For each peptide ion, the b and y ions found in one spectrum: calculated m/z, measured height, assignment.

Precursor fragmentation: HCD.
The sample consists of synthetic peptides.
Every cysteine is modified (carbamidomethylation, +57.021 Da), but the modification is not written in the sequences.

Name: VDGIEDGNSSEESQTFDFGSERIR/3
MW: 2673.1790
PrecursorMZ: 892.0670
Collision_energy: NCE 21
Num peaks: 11
215.103 10 b(2)
272.124 25 b(3)
385.208 20 b(4)
432.738 7 y(7)++
514.251 9 b(5)
937.929 18 y(16)++
994.951 10 y(17)++
1023.462 30 y(18)++
1080.975 55 y(19)++
1145.496 100 y(20)++
1230.549 12 y(22)++

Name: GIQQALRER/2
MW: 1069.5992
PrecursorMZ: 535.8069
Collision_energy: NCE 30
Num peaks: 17
171.113 34 b(2)
175.119 100 y(1)
299.171 32 b(3)
304.162 20 y(2)
386.725 11 y(6)++
427.230 3 b(4)
450.754 60 y(7)++
460.263 3 y(3)
498.267 10 b(5)
507.296 9 y(8)++
573.347 5 y(4)
611.351 4 b(6)
644.384 13 y(5)
767.452 16 b(7)
772.442 14 y(6)
896.495 69 b(8)
900.501 13 y(7)

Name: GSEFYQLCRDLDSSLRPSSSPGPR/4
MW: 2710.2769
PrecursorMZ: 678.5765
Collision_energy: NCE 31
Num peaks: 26
145.061 12 b(2)
175.119 1 y(1)
213.627 1 y(4)++
274.103 13 b(3)
392.701 1 y(8)++
421.172 4 b(4)
426.246 2 y(4)
470.752 1 y(9)++
527.294 2 y(10)++
570.810 4 y(11)++
576.299 8 y(16)+++
584.235 2 b(5)
600.310 1 y(6)
614.326 40 y(12)++
629.643 27 y(17)+++
667.337 41 y(18)+++
671.839 24 y(13)++
687.342 1 y(7)
710.024 61 y(19)+++
728.381 8 y(14)++
764.378 100 y(20)+++
784.395 5 y(8)
785.895 4 y(15)++
813.401 91 y(21)+++
825.378 1 b(7)
856.415 31 y(22)+++

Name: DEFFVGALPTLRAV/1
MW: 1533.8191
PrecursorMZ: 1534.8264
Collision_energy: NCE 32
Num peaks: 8
245.077 38 b(2)
392.145 100 b(3)
458.309 32 y(4)
539.214 43 b(4)
656.409 49 y(6)
695.304 43 b(6)
766.341 39 b(7)
769.493 17 y(7)